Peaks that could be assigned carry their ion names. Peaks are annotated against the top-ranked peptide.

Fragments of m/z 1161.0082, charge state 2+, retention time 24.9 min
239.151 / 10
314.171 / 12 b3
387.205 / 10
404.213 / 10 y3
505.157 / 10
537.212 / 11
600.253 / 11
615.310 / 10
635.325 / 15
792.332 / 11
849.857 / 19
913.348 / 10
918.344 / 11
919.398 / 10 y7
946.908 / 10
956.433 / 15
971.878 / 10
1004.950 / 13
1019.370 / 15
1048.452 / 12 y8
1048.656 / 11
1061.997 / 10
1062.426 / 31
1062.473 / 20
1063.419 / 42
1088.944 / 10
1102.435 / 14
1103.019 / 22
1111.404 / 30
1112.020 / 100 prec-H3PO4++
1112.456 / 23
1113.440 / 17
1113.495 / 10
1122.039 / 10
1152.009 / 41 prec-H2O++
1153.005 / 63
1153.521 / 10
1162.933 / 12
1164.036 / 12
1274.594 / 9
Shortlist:
1. EIAIVHS(ph)DAEKEQEEEEQK	low
Observed mass: 2320.002 Da

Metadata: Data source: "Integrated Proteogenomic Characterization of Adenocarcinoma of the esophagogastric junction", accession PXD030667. Biological source: Homo sapiens. Digestion enzyme: trypsin. Instrument for these spectra: autoflex.